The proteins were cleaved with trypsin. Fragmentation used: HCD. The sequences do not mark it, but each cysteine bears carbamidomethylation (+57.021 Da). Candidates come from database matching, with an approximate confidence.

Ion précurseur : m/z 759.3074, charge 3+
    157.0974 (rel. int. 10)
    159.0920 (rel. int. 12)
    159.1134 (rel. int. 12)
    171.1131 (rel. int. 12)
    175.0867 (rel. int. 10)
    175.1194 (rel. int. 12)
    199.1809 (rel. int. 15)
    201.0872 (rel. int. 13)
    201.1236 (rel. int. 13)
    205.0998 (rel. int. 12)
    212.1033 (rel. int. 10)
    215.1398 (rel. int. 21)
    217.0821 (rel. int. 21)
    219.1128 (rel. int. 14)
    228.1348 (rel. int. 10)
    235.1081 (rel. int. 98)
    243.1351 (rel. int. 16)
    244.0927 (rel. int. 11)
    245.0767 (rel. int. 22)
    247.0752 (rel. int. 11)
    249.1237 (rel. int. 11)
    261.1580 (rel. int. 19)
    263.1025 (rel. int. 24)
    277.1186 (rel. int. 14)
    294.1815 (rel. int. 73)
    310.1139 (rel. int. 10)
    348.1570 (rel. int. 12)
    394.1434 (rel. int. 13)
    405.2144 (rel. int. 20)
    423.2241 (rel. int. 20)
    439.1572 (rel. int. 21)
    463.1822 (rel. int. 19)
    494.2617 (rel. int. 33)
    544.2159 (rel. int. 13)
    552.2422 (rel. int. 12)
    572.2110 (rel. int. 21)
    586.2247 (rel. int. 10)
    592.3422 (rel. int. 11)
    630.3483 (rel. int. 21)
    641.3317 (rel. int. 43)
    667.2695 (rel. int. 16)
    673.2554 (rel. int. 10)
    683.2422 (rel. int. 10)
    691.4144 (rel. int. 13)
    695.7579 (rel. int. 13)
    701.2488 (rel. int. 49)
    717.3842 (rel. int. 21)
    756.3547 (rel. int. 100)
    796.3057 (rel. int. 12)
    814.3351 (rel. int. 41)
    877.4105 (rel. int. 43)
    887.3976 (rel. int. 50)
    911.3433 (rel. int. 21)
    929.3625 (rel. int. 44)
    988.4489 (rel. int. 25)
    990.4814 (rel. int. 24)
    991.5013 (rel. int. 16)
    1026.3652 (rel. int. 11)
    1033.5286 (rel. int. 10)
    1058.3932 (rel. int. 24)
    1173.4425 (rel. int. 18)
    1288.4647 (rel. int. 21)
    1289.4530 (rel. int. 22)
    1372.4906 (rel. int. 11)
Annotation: 294.1815 (y2), 423.2241 (y3), 494.2617 (y4), 641.3317 (y5), 756.3547 (y6), 887.3976 (y7), 988.4489 (y8), 552.2422 (y9^2+), 263.1025 (b2), 572.2110 (b5), 701.2488 (b6), 814.3351 (b7), 929.3625 (b8), 1058.3932 (b9), 1173.4425 (b10), 1288.4647 (b11), 405.2144 (y3-18), 683.2422 (b6-18), 911.3433 (b8-18), 235.1081 (a2), 544.2159 (a5), 673.2554 (a6), 201.0872 (int. AE), 215.1398 (int. EI-28), 217.0821 (int. DT), 219.1128 (int. FA), 243.1351 (int. EI), 245.0767 (int. DE), 247.0752 (int. MD), 249.1237 (int. EF-28), 277.1186 (int. EF), 310.1139 (int. GDH), 348.1570 (int. FAE), 394.1434 (int. MDF), 439.1572 (int. GDHE), 463.1822 (int. DFAE)
Suggested sequence: DFGDHEIDEDDTMDFAEFK
Chance of being right: 0.99
Lower-ranked matches: -
Mods: none | Elemental formula: C98H134N22O39S | Calculated mass: 2274.8899 Da | Precursor mass error: +4.6 ppm | Matched intensity: 71% | Bonds covered: 14 of 18 | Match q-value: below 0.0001 | Observed mass: 2274.900 Da | Residues whose order the peaks leave open: D1-F2, G3-H5, F18-K19